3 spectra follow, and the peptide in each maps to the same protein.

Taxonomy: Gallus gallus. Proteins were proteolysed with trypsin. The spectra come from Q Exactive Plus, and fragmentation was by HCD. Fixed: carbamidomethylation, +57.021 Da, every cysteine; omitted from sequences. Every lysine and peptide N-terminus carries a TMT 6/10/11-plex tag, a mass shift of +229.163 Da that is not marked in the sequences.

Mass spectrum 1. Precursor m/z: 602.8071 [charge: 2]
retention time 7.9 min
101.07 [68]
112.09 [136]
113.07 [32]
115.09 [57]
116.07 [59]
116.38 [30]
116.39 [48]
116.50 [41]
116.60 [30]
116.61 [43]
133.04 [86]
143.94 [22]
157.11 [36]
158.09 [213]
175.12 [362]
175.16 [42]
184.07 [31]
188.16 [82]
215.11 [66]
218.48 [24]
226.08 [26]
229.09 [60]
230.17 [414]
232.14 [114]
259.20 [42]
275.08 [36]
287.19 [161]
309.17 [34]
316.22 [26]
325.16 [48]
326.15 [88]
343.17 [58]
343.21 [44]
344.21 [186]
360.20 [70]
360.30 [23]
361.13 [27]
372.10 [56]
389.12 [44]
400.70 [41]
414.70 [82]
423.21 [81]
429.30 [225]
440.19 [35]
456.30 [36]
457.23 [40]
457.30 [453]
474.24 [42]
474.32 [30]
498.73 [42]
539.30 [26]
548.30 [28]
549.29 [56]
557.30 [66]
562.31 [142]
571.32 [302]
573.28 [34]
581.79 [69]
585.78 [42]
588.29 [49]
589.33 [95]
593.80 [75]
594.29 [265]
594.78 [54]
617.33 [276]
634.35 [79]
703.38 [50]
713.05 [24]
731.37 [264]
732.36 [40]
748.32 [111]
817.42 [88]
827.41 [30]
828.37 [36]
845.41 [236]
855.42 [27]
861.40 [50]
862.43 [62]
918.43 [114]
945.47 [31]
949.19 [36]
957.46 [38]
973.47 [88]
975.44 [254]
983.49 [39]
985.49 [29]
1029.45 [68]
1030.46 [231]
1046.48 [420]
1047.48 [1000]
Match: GGICNNQGR
Chance of being right: 99%
Identified fragments: 101.07 immonium Q; 112.09 immonium R-NH3; 133.04 immonium C(cam); 157.11 y1-H2O; 158.09 y1-NH3; 175.12 y1; 215.11 y2-NH3; 230.17 cleaved tag; 232.14 y2; 259.20 a1; 287.19 b1; 316.22 a2; 343.17 y3-NH3; 344.21 b2; 360.20 y3; 389.12 int(CNN); 429.30 a3; 457.30 b3; 474.24 y4; 588.29 y5; 589.33 a4; 593.80 p-H2O++; 594.29 p-NH3++; 617.33 b4; 703.38 a5; 731.37 b5; 748.32 y6; 817.42 a6; 827.41 b6-H2O; 828.37 b6-NH3; 845.41 b6; 861.40 y7; 918.43 y8; 945.47 a7; 973.47 b7

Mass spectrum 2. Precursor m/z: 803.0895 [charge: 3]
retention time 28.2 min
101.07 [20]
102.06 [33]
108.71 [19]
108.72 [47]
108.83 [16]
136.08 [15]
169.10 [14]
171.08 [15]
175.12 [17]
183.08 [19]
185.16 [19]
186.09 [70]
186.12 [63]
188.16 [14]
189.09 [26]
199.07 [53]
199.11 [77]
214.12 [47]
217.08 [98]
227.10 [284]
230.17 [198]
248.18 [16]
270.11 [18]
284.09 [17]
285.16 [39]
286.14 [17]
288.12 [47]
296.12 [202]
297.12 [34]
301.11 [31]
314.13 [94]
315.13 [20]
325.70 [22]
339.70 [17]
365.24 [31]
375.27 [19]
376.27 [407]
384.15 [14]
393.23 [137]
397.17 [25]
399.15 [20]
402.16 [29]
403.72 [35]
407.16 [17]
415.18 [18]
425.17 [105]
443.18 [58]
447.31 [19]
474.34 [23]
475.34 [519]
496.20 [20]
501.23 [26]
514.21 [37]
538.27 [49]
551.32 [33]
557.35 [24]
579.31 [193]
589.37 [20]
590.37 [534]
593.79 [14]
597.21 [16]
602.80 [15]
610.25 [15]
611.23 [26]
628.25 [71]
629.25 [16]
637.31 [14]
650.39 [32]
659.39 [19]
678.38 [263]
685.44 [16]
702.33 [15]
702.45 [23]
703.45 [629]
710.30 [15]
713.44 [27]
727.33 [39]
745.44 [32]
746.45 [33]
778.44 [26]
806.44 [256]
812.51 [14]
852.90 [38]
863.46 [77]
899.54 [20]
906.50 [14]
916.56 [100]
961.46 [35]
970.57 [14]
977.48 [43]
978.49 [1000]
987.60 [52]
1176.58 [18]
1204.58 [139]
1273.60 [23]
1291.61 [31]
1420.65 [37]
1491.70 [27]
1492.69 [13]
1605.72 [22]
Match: YWVQGDPESEANVIDVK
Chance of being right: 99%
Identified fragments: 101.07 immonium Q; 102.06 immonium E; 136.08 immonium Y; 186.09 int(QG); 186.12 int(NV-CO); 189.09 int(ES-CO); 199.07 int(ES-H2O); 199.11 int(PE-CO); 214.12 int(NV); 217.08 int(ES); 227.10 int(PE); 230.17 cleaved tag; 270.11 int(GDP); 285.16 int(VQG); 288.12 int(SEA); 296.12 int(PES-H2O); 301.11 int(QGD); 314.13 int(PES); 365.24 a1; 376.27 y1; 393.23 b1; 399.15 int(GDPE); 402.16 int(SEAN); 443.18 int(PESE); 475.34 y2; 514.21 int(PESEA); 551.32 a2; 579.31 b2; 590.37 y3; 628.25 int(PESEAN); 650.39 a3; 678.38 b3; 685.44 y4-H2O; 703.45 y4; 778.44 a4; 806.44 b4; 863.46 b5; 899.54 y6-NH3; 916.56 y6; 961.46 b6-NH3; 970.57 y7-NH3; 978.49 b6; 987.60 y7; 1176.58 a8; 1204.58 b8; 1273.60 b9-H2O; 1291.61 b9; 1420.65 b10; 1491.70 b11

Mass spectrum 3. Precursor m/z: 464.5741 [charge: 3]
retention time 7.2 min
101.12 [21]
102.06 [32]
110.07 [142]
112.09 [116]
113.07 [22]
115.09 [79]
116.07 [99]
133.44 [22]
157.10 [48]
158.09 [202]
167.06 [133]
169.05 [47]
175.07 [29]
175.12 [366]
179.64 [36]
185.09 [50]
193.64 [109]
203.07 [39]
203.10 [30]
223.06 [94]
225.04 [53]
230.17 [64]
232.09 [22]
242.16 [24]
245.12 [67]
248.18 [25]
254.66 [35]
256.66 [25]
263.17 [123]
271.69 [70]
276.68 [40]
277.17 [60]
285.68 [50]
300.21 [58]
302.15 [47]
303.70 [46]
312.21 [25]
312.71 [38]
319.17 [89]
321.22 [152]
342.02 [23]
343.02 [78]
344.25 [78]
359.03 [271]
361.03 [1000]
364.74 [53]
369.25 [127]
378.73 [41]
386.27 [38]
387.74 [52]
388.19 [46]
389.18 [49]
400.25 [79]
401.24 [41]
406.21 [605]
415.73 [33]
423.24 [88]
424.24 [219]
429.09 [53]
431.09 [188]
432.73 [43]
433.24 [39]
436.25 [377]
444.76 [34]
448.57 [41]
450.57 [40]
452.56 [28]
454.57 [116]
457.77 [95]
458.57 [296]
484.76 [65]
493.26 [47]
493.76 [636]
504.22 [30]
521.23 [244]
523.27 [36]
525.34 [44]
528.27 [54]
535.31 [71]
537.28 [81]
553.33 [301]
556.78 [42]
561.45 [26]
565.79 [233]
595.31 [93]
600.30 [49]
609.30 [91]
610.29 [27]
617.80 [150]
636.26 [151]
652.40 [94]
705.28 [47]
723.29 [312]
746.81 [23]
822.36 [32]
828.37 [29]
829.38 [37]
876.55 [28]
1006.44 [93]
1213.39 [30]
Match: RPSVSDDSGSR
Chance of being right: 99%
Identified fragments: 112.09 immonium R-NH3; 157.10 int(PS-CO); 158.09 y1-NH3; 175.07 int(SD-CO); 175.12 y1; 185.09 int(PS); 193.64 b1++; 203.07 int(SD); 230.17 cleaved tag; 232.09 int(SGS); 245.12 y2-NH3; 276.68 b3-H2O++; 277.17 b3-NH3++; 285.68 b3++; 302.15 y3-NH3; 319.17 y3; 378.73 b5++; 386.27 b1; 388.19 y4-H2O; 389.18 y4-NH3; 406.21 y4; 436.25 b6++; 458.57 p-H2O+++; 484.76 b7-H2O++; 493.76 b7++; 521.23 y5; 528.27 b8-H2O++; 537.28 b8++; 553.33 b3-NH3; 556.78 b9-H2O++; 565.79 b9++; 600.30 b10-H2O++; 609.30 b10++; 636.26 y6; 652.40 b4-NH3; 705.28 y7-H2O; 723.29 y7; 822.36 y8; 1006.44 y10

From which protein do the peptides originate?
Integrin beta (ITGB4, A0A8V1AQ72).